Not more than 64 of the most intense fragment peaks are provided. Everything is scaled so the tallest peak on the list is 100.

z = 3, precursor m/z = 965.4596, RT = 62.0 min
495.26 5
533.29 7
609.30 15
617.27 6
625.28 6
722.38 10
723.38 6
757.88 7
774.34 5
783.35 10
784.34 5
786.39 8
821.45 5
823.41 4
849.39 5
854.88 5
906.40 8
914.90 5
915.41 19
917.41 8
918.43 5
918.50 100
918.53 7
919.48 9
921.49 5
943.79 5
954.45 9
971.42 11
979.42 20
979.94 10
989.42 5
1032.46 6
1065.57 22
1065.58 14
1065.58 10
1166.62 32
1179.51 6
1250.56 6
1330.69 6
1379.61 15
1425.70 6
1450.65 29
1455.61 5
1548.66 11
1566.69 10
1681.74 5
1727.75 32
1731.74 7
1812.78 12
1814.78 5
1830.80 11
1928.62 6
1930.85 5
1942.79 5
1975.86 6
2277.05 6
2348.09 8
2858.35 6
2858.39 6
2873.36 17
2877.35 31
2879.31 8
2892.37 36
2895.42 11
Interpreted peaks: y4 at 495.26, y5 at 609.30, y6 at 722.38, y7 at 821.45, y8 at 918.50, y9 at 1065.58, y9(2+) at 533.29, y10 at 1166.62, y13(2+) at 757.88, b7 at 786.39, b9 at 1032.46, b11 at 1250.56, b12 at 1379.61, b13 at 1450.65, b15 at 1727.75, b16(2+) at 914.90, b17 at 1975.86, b11-17(2+) at 617.27, b14-17(2+) at 774.34, b16(2+) iso1 at 915.41
Ranked matches:
- KNNGVC(+57.02)IMDFAEANYTFPVINSNFK at M+1 | 0.90
PTMs: carbamidomethylation on C6 | Molecular formula: C129H193N33O39S2 | Calculated mass: 2892.3575 Da

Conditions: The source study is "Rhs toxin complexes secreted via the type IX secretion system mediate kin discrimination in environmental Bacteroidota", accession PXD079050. The origin of the sample is Chryseobacterium nematophagum. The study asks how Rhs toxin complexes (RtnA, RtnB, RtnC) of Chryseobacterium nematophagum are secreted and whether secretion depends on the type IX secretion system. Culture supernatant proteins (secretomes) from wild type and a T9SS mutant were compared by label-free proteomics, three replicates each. Sample conditions: material: culture supernatant (secreted proteins); genotype: wild type; time: overnight culture; extract: TCA precipitation. Protease used: trypsin. For these measurements the instrument was timsTOF HT.